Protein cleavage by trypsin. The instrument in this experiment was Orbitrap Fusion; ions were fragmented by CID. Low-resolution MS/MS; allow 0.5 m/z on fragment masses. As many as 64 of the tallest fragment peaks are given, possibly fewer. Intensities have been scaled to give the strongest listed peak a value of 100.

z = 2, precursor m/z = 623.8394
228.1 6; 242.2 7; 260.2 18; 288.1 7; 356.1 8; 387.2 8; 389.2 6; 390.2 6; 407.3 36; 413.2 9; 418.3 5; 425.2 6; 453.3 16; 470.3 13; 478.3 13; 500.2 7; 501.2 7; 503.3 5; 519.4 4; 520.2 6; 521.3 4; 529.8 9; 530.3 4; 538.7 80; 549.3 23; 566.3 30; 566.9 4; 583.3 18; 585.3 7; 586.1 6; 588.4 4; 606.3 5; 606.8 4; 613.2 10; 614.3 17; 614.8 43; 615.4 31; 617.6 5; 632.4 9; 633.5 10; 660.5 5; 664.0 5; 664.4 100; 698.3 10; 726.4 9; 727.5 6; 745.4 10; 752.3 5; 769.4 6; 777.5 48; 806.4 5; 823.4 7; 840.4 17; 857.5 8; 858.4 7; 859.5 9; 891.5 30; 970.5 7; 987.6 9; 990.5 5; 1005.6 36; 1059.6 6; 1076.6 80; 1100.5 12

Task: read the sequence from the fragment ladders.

With a charge of 2+, the precursor at m/z 623.8394 amounts to 1245.664 Da as a neutral molecule.

y series from the C-terminal end, starting value H2O + H+ (19.018):
y2 260.2: +241.2 = possibly K/Q + L/I (order not shown)
y3 407.3: +147.1 = F
y4 478.3: +71.0 = A
y5 549.3: +71.0 = A
y6 664.4: +115.1 = D
y7 777.5: +113.1 = L/I
y8 891.5: +114.0 = N
y9 1005.6: +114.1 = N
y10 1076.6: +71.0 = A
The whole peptide (MH+) lies 170.1 above the last y ion, matching possibly A + V, or G + L/I (order not shown)

b series (read from the N-terminus; start 1.007, a proton):
b(n) 356.1: +355.1 = an unresolved gap
b(n) 470.3: +114.2 = N
b(n) 583.3: +113.0 = L/I
b(n) 698.3: +115.0 = D
b(n) 769.4: +71.1 = A
b(n) 840.4: +71.0 = A
b(n) 1100.5: +260.1 = possibly E + M, or F + L/I, or L/I + M(+15.99), or P + Y (order not shown)
The gap from the last b ion to the whole peptide (MH+, less water) is 128.2, which corresponds to K/Q

From b 1100.5, y 260.2 and the neutral mass: 113.0 = L/I

Putting the steps together: <170.1>ANNLDAAFL(K/Q). This is not a full sequence. Read L as L or I.

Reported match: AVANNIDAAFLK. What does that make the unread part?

Gap 170.1 -> AV (170.106)
The peptide's calculated mass is 1245.672 Da.

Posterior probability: 99%
Peak labels: 260.2 = y2; 356.1 = b4; 390.2 = y3-NH3; 407.3 = y3; 453.3 = b5-NH3; 470.3 = b5; 478.3 = y4; 503.3 = y9 2+; 529.8 = y10-H2O 2+; 538.7 = y10 2+; 549.3 = y5; 566.3 = b6-NH3; 583.3 = b6; 588.4 = y11 2+; 614.8 = precursor-H2O 2+; 664.4 = y6; 698.3 = b7; 752.3 = b8-NH3; 769.4 = b8; 777.5 = y7; 823.4 = b9-NH3; 840.4 = b9; 891.5 = y8; 970.5 = b10-NH3; 987.6 = b10 or y9-H2O; 1005.6 = y9; 1059.6 = y10-NH3; 1076.6 = y10; 1100.5 = b11